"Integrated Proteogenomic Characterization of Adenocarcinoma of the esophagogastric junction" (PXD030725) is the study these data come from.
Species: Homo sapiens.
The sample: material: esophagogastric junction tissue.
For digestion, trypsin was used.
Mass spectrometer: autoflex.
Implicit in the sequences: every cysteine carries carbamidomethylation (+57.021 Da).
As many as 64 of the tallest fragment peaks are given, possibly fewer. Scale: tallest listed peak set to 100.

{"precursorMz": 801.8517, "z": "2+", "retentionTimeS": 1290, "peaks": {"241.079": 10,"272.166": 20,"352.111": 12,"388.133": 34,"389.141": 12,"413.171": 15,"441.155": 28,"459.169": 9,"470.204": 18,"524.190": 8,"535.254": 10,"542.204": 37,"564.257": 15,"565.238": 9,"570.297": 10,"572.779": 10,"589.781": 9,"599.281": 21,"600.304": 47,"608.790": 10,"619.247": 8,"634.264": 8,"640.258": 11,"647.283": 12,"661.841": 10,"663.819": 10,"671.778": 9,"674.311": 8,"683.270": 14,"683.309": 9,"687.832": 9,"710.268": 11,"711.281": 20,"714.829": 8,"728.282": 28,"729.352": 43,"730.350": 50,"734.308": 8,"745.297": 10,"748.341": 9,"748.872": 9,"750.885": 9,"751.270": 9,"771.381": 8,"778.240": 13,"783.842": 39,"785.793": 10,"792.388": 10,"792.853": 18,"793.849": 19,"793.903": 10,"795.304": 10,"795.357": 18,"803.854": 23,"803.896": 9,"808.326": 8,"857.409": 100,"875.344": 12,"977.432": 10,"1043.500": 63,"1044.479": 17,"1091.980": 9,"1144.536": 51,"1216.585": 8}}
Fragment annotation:
mz,ion
272.166,y2 +PR
600.304,y5 +QEA
729.352,y6 +E
857.409,y7 +Q
1043.500,y8 +W
1144.536,y9 +T
572.779,y9++
388.133,b3 +EEE
459.169,b4 +A
564.257,y9-NH3++
599.281,y10-H2O++
663.819,y11-H2O++
241.079,b2-H2O
441.155,b4-H2O
542.204,b5-H2O
728.282,b6-H2O
792.853,parent-H2O++
Shortlist:
* EEEATWQEQEAPR, 99%
Theoretical neutral mass: 1601.6958 Da | Mass error: -4.3 ppm | Cleavages seen: 7 of 12 | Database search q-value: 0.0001 | Protein: [F-actin]-monooxygenase MICAL2 (MICAL2, O94851) | Taxon: Homo sapiens